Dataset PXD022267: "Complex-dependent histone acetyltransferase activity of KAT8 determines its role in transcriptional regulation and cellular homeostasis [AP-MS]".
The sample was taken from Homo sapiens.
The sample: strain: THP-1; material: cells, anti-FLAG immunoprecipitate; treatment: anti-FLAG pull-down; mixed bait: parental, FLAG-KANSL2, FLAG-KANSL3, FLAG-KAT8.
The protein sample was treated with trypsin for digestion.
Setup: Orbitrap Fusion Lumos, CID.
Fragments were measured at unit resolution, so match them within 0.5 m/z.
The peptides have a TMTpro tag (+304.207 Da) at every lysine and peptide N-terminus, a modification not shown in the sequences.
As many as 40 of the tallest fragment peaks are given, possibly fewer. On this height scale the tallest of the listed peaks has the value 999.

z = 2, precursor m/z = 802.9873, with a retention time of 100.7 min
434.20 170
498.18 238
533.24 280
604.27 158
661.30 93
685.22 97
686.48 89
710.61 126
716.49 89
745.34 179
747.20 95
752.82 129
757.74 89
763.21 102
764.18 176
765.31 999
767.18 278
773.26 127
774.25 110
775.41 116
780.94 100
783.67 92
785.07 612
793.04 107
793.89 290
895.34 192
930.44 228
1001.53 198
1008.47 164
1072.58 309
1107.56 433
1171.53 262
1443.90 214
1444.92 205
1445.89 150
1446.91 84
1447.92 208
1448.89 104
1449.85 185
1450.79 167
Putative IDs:
1) EVAAGYLVPLLR, probability 99%
Modifications: only the fixed ones; Chemical formula: C69[13C]7H126N16[15N]2O19; Calculated monoisotopic mass: 1603.9622 Da; Intensity explained: 36%; Bond coverage: 7 of 11; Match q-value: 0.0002; Source protein: tRNA (guanosine(18)-2'-O)-methyltransferase TARBP1 (TARBP1, Q13395); Species: Homo sapiens
Identified fragments:
- b1, 434.20
- y4, 498.18
- b2, 533.24
- b3, 604.27
- precursor-H2O++, 793.89
- b6, 895.34
- y8, 930.44
- y9, 1001.53
- b7, 1008.47
- y10, 1072.58
- b8, 1107.56
- y11, 1171.53